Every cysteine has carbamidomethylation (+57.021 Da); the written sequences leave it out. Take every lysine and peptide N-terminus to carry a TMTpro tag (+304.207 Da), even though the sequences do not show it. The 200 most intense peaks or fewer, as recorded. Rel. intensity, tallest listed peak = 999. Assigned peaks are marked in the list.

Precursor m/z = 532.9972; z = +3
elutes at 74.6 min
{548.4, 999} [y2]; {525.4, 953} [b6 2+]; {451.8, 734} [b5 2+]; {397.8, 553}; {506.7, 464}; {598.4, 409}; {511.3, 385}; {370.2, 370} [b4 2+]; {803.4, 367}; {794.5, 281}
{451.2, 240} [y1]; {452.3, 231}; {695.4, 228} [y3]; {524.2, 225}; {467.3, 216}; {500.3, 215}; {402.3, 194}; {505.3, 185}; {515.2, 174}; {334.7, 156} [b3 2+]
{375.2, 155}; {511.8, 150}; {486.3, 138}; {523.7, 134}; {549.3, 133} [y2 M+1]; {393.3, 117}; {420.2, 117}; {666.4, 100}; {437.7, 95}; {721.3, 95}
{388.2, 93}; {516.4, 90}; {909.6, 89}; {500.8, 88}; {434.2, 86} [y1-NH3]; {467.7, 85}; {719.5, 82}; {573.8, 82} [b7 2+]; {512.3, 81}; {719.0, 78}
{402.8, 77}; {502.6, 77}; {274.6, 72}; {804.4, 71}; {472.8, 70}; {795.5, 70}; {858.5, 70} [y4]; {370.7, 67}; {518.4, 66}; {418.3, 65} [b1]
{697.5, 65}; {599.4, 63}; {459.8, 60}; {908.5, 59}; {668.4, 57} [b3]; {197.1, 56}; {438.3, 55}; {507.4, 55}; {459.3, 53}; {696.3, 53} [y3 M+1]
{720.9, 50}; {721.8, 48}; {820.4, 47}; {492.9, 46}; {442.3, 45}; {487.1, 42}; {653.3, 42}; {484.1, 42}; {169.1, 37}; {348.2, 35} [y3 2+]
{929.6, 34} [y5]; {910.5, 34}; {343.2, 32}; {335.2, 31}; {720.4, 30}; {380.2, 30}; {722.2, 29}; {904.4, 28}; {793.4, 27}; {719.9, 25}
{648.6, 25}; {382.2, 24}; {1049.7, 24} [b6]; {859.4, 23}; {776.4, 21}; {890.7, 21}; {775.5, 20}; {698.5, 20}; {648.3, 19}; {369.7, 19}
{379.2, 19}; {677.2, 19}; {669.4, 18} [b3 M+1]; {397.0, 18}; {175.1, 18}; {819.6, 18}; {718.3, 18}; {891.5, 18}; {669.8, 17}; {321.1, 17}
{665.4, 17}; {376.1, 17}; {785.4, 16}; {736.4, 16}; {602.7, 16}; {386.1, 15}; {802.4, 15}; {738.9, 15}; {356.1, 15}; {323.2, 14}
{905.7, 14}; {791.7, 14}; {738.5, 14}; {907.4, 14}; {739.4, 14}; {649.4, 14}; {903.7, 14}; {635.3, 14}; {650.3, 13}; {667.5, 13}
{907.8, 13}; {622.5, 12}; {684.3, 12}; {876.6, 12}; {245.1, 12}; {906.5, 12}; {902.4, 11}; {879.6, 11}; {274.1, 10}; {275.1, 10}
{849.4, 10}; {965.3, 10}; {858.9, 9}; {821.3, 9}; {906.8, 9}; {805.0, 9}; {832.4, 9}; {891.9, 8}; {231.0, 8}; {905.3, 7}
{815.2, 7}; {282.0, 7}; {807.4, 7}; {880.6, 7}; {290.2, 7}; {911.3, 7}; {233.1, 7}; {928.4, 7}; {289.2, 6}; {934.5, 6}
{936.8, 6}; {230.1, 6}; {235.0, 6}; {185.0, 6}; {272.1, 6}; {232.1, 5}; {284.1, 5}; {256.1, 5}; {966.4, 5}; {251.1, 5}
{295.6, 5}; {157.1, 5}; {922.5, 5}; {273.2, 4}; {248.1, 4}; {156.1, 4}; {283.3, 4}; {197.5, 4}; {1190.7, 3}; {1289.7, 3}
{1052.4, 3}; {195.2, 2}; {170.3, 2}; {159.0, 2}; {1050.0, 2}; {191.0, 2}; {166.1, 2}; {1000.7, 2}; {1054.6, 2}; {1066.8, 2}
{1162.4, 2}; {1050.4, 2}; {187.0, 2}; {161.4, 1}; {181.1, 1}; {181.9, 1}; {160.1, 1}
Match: LLHAYFPK
Confidence: high
Formula: C66[13C]14H123N13[15N]4O16; Calculated monoisotopic mass: 1595.9685 Da; Precursor mass error: +0.8 ppm; Backbone bonds with an ion: 6 of 7; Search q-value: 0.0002; Observed mass: 1595.970 Da; Order not shown by the fragments: L2-H3

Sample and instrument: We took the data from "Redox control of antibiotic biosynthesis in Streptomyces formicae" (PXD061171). The sample analysed here came from Streptomyces formicae. Sample details: material: whole-cell biomass; medium: SFM agar; time: 5 days growth. Digestion was done with trypsin. Fragmentation was carried out by CID, with Orbitrap Eclipse as the instrument. Low-resolution MS/MS; allow 0.5 m/z on fragment masses.